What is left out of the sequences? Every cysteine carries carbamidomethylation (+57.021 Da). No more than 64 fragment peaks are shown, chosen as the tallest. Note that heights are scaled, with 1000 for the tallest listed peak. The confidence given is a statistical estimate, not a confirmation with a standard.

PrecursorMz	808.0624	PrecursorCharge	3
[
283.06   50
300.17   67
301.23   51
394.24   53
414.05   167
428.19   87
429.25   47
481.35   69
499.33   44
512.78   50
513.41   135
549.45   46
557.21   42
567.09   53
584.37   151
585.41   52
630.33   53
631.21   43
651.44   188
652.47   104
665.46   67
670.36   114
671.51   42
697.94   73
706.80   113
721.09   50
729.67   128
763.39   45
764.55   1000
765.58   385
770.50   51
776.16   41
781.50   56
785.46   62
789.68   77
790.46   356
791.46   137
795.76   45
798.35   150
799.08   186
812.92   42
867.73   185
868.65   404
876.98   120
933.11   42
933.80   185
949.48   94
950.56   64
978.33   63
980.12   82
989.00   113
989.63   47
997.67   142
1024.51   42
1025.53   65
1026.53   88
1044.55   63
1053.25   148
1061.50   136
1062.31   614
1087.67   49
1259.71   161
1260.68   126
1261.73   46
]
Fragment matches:
1061.50 → y9
706.80 → y12^2 +LHT
764.55 → y13^2 +D
812.92 → y14^2 +P
876.98 → y15^2 +Q
933.80 → y16^2 +I
997.67 → y17^2 +Q
1062.31 → y18^2 +E
300.17 → b2 +IW
557.21 → b4 +EQ
670.36 → b5 +I
798.35 → b6 +Q
1044.55 → y9-NH3
671.51 → b5 13C
Best match: IWEQIQPDLHTNAECVATYK(+6)
Estimated confidence: highly likely, 90%
Molecular formula: C101[13C]6H162N28O34S
Precursor mass error: -3.2 ppm
Intensity explained: 36%
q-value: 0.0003
Species: Mus musculus
Measured neutral mass: 2421.165 Da

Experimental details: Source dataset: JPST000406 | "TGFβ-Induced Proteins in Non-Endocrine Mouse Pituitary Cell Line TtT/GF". Sample from Mus musculus. enzyme=trypsin. Measured on LTQ Orbitrap. The fragment scans are low resolution (about ±0.5 m/z).